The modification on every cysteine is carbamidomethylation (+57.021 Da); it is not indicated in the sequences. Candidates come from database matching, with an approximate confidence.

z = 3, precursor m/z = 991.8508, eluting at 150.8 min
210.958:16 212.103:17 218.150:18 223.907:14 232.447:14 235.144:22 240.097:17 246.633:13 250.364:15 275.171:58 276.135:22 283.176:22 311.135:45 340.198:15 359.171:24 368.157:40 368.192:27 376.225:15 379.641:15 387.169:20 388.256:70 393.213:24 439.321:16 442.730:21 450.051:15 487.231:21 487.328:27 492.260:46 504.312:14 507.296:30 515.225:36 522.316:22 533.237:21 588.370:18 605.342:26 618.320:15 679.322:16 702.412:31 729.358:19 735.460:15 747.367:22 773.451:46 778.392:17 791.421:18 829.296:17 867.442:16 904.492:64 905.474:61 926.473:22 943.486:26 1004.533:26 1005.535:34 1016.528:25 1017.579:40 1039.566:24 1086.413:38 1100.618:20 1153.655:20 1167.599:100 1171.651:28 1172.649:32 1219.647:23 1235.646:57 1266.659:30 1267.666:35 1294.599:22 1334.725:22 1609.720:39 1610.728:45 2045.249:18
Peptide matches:
  EQAGFITPVPGGVGPMTVAM[Oxidation]LMANTVLGAK - probable, 85%
PTMs: oxidation on M20
Elemental formula: C131H217N33O39S3
Error: +4.4 ppm
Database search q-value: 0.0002
Order not fixed by the main ion series: E1-F5, I6-T7, P8-V9, P10-T17, A19-M20, A29-K30
Annotated peaks:
388.26  y4
904.49  y9
275.17  y3
1235.65  y12
773.45  y8
311.14  b3-H2O
368.16  b4-H2O
1017.58  y10
515.23  b5-H2O
1172.65  y12-CH4SO+i
702.41  y7
507.30  int(PVPGGV)
1171.65  y12-CH4SO
487.33  y5
368.19  int(PGGVG)
943.49  b9
276.14  int(AGF)
926.47  b9-NH3
1334.73  y13
747.37  b7
533.24  b5
387.17  int(GPMT)
1100.62  y11-CH4SO
729.36  b7-H2O
218.15  y2
588.37  y6
212.10  int(PGG)
240.10  b2-H2O
618.32  y12^2

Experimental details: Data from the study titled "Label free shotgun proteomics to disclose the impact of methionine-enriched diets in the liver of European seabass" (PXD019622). This one is from Dicentrarchus labrax. Digested with trypsin. For these measurements the instrument was Q Exactive.